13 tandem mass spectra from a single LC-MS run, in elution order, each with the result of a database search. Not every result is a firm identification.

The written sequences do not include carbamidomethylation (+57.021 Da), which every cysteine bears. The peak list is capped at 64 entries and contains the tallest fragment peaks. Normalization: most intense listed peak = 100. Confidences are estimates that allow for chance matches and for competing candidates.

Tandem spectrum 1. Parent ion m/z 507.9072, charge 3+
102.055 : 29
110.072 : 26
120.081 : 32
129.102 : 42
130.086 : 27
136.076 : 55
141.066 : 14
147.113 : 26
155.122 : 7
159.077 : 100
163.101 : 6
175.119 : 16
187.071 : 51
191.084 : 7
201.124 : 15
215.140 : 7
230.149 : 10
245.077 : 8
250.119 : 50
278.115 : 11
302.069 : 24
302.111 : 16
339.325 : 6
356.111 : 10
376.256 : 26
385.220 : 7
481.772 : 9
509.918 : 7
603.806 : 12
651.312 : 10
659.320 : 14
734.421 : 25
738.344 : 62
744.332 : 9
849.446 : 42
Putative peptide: DAEEDLDMQVTKK (0.99)
Modified residues: none
Theoretical neutral mass: 1520.7028 Da
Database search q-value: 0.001
Neutral mass: 1520.700 Da
Annotation:
ion	m/z
imm E	102.055
y1-H2O	129.102
y1-NH3	130.086
y1	147.113
a2	159.077
b2	187.071
internal VT	201.124
internal TK	230.149
internal ED	245.077
y3	376.256
y8^2	481.772
y10^2	603.806
y11-H2O^2	659.320
y6	734.421
y7	849.446

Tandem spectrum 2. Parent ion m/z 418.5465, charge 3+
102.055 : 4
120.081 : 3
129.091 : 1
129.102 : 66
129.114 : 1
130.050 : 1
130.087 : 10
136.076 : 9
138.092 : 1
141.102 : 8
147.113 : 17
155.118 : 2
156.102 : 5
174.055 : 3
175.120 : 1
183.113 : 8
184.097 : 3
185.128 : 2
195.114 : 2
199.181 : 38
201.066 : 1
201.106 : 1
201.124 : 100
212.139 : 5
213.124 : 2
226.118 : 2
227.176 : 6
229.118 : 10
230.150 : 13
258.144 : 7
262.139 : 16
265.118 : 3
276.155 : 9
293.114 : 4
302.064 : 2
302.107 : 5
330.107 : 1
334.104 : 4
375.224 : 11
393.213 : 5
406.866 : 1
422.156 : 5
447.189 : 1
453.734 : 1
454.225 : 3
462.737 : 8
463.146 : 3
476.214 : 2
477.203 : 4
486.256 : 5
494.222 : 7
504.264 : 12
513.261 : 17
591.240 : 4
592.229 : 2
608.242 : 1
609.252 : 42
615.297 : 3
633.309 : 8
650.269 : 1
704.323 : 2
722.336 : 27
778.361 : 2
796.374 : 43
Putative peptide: DLTKYEELDK (0.99)
Modified residues: none
Theoretical neutral mass: 1252.6187 Da
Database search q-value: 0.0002
Neutral mass: 1252.618 Da
Annotation:
ion	m/z
imm E	102.055
y1-H2O	129.102
y1-NH3	130.087
imm Y	136.076
y1	147.113
a2	201.124
internal TK-H2O	212.139
b2	229.118
internal TK	230.150
y2	262.139
internal YE-CO	265.118
internal YE	293.114
y3	375.224
internal TKY	393.213
internal YEE	422.156
y7-H2O^2	453.734
y7-NH3^2	454.225
y7^2	462.737
y4-H2O	486.256
y4	504.264
y8^2	513.261
y5-H2O	615.297
y5	633.309
y6-H2O	778.361
y6	796.374

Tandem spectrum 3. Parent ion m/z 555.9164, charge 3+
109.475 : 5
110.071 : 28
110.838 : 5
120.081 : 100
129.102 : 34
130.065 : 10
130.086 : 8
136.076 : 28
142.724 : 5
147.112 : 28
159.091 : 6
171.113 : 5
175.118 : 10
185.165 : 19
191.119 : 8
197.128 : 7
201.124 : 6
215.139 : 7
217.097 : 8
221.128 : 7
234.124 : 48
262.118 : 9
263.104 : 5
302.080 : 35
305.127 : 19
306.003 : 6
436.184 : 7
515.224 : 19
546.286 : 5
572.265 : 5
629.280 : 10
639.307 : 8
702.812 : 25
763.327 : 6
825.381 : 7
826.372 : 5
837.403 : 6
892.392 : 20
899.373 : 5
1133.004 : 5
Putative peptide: NFFDIHENNVCEK (0.99)
Modified residues: only the fixed ones
Theoretical neutral mass: 1664.7253 Da
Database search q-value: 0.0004
Neutral mass: 1664.727 Da
Annotation:
ion	m/z
imm H	110.071
imm F	120.081
y1-H2O	129.102
y1-NH3	130.086
y1	147.112
a2	234.124
b2	262.118
internal FD	263.104
y3	436.184
y8^2	515.224
y10^2	629.280
y11^2	702.812
y6	763.327
y7	892.392

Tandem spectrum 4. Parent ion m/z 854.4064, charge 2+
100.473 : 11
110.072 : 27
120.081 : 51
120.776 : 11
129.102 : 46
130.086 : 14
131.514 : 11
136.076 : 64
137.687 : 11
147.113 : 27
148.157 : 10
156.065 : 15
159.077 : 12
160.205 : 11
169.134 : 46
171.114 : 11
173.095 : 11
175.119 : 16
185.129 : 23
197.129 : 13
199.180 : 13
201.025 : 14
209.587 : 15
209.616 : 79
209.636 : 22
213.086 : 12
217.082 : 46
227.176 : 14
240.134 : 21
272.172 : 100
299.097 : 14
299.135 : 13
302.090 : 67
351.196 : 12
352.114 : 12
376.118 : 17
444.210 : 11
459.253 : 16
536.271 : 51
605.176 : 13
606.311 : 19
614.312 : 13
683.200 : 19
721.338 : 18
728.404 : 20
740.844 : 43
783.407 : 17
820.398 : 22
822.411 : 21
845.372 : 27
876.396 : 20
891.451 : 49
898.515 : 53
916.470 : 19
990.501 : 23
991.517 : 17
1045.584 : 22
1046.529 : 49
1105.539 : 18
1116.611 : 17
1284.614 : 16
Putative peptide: SEMEDAFAVSPHFLK (0.90)
Modified residues: none
Theoretical neutral mass: 1706.7974 Da
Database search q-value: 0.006
Neutral mass: 1706.798 Da
Annotation:
ion	m/z
imm H	110.072
imm F	120.081
y1-H2O	129.102
y1-NH3	130.086
y1	147.113
b2	217.082
y6	728.404
y8	898.515
y9	1045.584
y10	1116.611

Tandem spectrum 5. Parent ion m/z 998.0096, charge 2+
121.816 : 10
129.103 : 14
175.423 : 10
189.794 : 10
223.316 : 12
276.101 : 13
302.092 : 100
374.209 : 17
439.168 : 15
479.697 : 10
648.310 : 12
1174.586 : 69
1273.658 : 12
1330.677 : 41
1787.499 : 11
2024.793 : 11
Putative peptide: LIM[Oxidation]QYGVGLDGVDIDAATK (0.60)
Neutral mass: 1994.005 Da
Annotation:
ion	m/z
y1-H2O	129.103
internal M[Oxidation]Q	276.101
b3	374.209
internal M[Oxidation]QY	439.168
b5-NH3	648.310
y12	1174.586
y13	1273.658
y14	1330.677

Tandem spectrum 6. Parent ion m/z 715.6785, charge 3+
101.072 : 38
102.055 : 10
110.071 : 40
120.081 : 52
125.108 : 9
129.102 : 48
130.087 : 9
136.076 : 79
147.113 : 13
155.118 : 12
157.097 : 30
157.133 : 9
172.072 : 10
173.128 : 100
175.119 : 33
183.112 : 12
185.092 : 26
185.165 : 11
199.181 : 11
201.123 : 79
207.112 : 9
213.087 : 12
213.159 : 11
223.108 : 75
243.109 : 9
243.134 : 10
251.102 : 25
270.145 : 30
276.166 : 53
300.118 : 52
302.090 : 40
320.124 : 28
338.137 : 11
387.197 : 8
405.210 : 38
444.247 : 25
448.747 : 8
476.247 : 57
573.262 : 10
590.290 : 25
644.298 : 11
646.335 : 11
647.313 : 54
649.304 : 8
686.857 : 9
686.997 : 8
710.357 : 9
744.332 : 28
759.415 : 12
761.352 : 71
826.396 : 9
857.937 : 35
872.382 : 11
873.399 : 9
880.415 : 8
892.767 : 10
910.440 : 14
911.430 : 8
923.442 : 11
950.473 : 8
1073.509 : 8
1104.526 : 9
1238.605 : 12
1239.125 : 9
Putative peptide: SPDMGDGIEFSIHITTPAEK (0.90)
Modified residues: none
Theoretical neutral mass: 2144.0096 Da
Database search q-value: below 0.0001
Organism: Arabidopsis thaliana
Neutral mass: 2144.014 Da
Annotation:
ion	m/z
imm E	102.055
imm H	110.071
imm F	120.081
y1-H2O	129.102
y1-NH3	130.087
y1	147.113
a2	157.097
b2	185.092
internal TPA	270.145
b3	300.118
y4	444.247
y8^2	448.747
y6	646.335
y12^2	686.857
y7	759.415
y16^2	857.937
y17^2	923.442

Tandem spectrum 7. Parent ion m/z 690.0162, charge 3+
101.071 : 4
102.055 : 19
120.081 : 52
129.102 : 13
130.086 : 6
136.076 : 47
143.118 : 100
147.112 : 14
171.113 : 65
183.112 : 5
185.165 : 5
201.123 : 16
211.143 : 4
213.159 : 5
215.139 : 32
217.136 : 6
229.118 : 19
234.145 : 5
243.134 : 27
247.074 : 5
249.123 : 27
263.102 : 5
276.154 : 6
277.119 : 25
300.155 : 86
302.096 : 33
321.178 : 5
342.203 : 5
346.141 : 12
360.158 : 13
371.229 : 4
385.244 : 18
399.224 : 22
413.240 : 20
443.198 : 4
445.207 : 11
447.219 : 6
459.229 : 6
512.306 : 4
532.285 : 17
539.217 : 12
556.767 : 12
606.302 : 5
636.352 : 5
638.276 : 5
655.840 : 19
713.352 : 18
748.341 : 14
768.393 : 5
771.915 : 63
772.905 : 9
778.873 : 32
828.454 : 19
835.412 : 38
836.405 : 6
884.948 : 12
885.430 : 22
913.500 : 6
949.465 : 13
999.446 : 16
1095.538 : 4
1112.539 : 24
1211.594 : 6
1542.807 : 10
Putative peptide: GIEVIMDVVLNHTAEGNEK (0.99)
Modified residues: none
Theoretical neutral mass: 2067.0307 Da
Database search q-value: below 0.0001
Neutral mass: 2067.027 Da
Annotation:
ion	m/z
imm E	102.055
y1-H2O	129.102
y1-NH3	130.086
a2	143.118
y1	147.112
b2	171.113
internal VI-CO	185.165
internal EV-CO	201.123
internal VI	213.159
internal IE-CO	215.139
internal EV	229.118
internal IE	243.134
internal MD	247.074
y2	276.154
b3	300.155
internal IEV	342.203
internal MDV	346.141
internal IMD	360.158
a4	371.229
b4	399.224
y8^2	443.198
internal MDVV	445.207
y4	447.219
internal VIMD	459.229
b5	512.306
y10^2	556.767
y11^2	606.302
y12^2	655.840
y13^2	713.352
y7	748.341
y14^2	778.873
y15^2	835.412
y16^2	884.948
y17^2	949.465
y9	999.446
y10	1112.539
y11	1211.594

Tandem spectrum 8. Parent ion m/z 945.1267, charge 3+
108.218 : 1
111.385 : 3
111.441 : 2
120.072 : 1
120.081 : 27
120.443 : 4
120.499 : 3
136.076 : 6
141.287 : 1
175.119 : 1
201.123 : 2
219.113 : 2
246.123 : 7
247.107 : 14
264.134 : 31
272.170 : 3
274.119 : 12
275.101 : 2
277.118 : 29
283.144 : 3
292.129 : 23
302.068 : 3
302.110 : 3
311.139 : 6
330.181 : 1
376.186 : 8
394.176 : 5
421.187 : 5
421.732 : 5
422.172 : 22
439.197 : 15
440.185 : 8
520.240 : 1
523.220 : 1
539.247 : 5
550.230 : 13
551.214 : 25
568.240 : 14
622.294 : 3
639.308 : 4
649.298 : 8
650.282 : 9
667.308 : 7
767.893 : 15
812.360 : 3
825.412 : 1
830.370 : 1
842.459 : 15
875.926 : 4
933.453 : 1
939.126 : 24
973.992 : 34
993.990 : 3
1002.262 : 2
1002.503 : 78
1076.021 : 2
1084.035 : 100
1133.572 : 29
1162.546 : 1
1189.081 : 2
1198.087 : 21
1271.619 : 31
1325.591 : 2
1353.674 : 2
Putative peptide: QYFEVYGPVTDVAIMYDQATNRPR (0.99)
Modified residues: none
Theoretical neutral mass: 2832.3541 Da
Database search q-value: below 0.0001
Neutral mass: 2832.358 Da
Annotation:
ion	m/z
imm F	120.081
imm Y	136.076
y1	175.119
internal VT	201.123
a2	264.134
y2	272.170
b2-H2O	274.119
b2-NH3	275.101
internal FE	277.118
internal YF-CO	283.144
b2	292.129
internal YF	311.139
internal FEV	376.186
b3-H2O	421.187
y7^2	421.732
b3-NH3	422.172
b3	439.197
internal YFE	440.185
internal IMYD	523.220
internal YFEV	539.247
b4-H2O	550.230
b4-NH3	551.214
b4	568.240
a5	639.308
b5-H2O	649.298
b5-NH3	650.282
b5	667.308
y13^2	767.893
b6-H2O	812.360
y14^2	825.412
b6	830.370
y7	842.459
y15^2	875.926
prec-H2O^3	939.126
y17^2	973.992
y18-NH3^2	993.990
y18^2	1002.503
y19^2	1084.035
y20^2	1133.572
y21-H2O^2	1189.081
y21^2	1198.087
y22^2	1271.619

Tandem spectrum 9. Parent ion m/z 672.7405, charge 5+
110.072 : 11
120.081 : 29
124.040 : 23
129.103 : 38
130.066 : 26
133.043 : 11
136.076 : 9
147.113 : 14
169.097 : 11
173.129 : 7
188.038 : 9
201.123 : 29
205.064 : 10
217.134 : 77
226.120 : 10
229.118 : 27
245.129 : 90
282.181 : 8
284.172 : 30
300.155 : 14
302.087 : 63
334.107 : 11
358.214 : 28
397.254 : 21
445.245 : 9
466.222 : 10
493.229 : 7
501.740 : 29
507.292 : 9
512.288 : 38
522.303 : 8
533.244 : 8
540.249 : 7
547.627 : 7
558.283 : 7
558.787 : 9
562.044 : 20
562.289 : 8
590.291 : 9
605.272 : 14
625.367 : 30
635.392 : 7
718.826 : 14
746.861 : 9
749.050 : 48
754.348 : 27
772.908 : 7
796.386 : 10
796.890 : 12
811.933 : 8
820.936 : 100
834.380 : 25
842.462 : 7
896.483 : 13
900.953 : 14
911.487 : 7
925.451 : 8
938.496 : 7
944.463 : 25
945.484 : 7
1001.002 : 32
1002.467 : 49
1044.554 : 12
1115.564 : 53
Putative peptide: GM[Oxidation]EFKPQPAIPFISCPPEHIEEALLDIHK (0.99)
Modified residues: oxidation on M2
Theoretical neutral mass: 3358.6730 Da
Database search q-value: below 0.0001
Neutral mass: 3358.666 Da
Annotation:
ion	m/z
imm H	110.072
imm F	120.081
y1-H2O	129.103
imm C(cam)	133.043
y1	147.113
internal PA	169.097
internal IS-CO	173.129
internal IS	201.123
b2	205.064
internal PF-CO	217.134
internal PQ	226.120
internal LD	229.118
internal PF	245.129
internal PAI	282.181
y2	284.172
b3	334.107
internal IPF	358.214
y3	397.254
internal PFIS	445.245
b8^2	466.222
b9-NH3^2	493.229
b9^2	501.740
internal PQPAI	507.292
y4	512.288
y14^3	547.627
b10^2	558.283
b10^2 iso1	558.787
internal PFISC	605.272
y5	625.367
y19^3	749.050
y14-H2O^2	811.933
y14^2	820.936
b7	834.380
y15^2	900.953
y16^2	944.463
y17^2	1001.002
b9	1002.467
b10	1115.564

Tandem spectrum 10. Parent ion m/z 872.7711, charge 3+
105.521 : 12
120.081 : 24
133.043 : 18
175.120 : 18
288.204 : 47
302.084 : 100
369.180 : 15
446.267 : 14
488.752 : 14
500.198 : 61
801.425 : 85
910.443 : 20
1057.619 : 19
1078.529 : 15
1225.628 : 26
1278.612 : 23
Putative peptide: TMHVVNLDPAAEIFNYPVAMDIR (0.90)
Modified residues: none
Theoretical neutral mass: 2615.2876 Da
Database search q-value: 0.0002
Neutral mass: 2615.291 Da
Annotation:
ion	m/z
imm F	120.081
y1	175.120
y2	288.204
y7	801.425
b8	910.443
b10	1078.529
b12	1278.612

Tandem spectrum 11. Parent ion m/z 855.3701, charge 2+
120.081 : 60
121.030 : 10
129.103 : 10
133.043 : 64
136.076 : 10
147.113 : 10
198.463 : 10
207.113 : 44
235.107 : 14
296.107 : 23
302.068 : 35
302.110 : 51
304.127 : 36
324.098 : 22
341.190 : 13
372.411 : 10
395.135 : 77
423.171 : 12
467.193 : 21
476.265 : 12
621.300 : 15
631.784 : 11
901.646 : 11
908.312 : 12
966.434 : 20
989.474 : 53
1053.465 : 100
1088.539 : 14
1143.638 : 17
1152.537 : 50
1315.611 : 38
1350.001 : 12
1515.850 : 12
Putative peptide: SFCYVSDM[Oxidation]VEGLMR (0.65) / SFCYVSDMVEGLM[Oxidation]R (0.25)
Neutral mass: 1708.726 Da
Annotation under the best match:
ion	m/z
imm F	120.081
imm C(cam)	133.043
imm Y	136.076
a2	207.113
b2	235.107
internal CY-CO	296.107
internal CY	324.098
b3	395.135
internal CYV	423.171
y4	476.265
y8	966.434
y9-CH4SO	989.474
y9	1053.465
y10-CH4SO	1088.539
y10	1152.537
y11	1315.611

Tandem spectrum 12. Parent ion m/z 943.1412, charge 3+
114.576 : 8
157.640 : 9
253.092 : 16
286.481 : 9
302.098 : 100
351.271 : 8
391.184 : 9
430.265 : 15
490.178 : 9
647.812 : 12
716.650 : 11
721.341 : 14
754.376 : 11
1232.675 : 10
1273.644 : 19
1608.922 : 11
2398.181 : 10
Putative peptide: DHSDLLVEFTHFLPDTSATASIPSVK (0.60)
Neutral mass: 2826.402 Da
Annotation:
ion	m/z
b2	253.092
y4	430.265
b11^2	647.812
b12^2	721.341
y13	1273.644
b22	2398.181

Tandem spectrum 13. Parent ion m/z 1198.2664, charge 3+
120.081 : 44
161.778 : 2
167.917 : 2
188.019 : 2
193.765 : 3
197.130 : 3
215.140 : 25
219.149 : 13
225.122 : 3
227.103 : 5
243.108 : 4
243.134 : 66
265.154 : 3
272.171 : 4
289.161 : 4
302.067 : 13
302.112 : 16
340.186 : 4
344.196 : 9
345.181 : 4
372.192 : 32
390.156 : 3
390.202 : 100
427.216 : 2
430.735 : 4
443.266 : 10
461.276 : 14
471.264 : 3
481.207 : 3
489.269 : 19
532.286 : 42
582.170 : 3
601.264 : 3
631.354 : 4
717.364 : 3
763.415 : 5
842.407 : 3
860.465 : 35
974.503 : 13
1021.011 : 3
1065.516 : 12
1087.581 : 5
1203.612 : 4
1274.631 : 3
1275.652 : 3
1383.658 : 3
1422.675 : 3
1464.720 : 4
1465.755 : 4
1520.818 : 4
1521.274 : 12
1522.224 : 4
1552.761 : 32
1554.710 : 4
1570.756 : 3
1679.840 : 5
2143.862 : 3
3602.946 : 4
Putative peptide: ELFVPELSETISAHPNFM[Oxidation]LFATQNPPTLYGGR (0.90)
Modified residues: oxidation on M18
Theoretical neutral mass: 3591.7708 Da
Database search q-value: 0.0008
Neutral mass: 3591.777 Da
Annotation:
ion	m/z
imm F	120.081
internal VP	197.130
a2	215.140
b2-H2O	225.122
internal PE	227.103
internal QN	243.108
b2	243.134
y3	289.161
internal PEL	340.186
internal FVP	344.196
b3-H2O	372.192
b3	390.202
internal PELS	427.216
y8^2	430.735
a4	461.276
b4-H2O	471.264
b4	489.269
y7	763.415
y8	860.465
y9	974.503
y11	1203.612
y28^2	1552.761

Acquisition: organism=Arabidopsis thaliana. The sample: strain: Columbia-0; genotype: wild type. Peptides were produced with trypsin as the protease. Instrument and fragmentation method: Q Exactive HF, HCD.